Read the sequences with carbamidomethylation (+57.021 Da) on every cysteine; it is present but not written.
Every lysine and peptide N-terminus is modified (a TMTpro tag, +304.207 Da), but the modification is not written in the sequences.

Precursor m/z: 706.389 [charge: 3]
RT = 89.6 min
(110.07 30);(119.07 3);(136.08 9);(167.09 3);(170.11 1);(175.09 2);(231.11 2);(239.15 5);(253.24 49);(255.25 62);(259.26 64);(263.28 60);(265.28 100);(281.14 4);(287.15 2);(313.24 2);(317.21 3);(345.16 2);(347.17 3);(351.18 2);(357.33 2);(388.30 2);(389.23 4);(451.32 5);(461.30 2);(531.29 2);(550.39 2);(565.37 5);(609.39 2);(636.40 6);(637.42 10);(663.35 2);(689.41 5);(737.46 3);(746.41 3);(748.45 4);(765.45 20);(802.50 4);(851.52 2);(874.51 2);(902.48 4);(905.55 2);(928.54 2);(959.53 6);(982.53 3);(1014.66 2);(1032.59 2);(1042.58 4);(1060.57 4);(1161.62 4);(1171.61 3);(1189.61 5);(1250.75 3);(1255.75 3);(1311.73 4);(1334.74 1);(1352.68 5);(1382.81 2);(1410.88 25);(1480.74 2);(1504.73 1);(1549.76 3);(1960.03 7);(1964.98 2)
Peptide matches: {"FLAEHGTEYQSVK": "almost certain, 99%"}
Modified residues: only the fixed ones | Chemical formula: C84[13C]14H151N19[15N]4O28 | Monoisotopic mass: 2116.1450 Da | Explained intensity: 22% | Precursor neutral mass: 2116.145 Da
Assignments: Imm-H (110.07); Imm-Y (136.08); y1 (451.32); y2 (550.39); b2 (565.37); b3 (636.40); y3 (637.42); y4-17 (748.45); b4 (765.45); y5 (928.54); b6 (959.53); b7-18 (1042.58); b7 (1060.57); a8 (1161.62); b8-18 (1171.61); b8 (1189.61); b9 (1352.68); b10 (1480.74); b11-18 (1549.76)

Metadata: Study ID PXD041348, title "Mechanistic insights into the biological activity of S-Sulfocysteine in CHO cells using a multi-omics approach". Species sampled: Cricetulus griseus. Sample details: run type: fraction series; strain: CHO-K1 GS; material: cells; extract: tryptic peptides, high pH reversed-phase fraction; fraction: fraction 3. Proteolysis: trypsin. Source instrument: timsTOF Pro.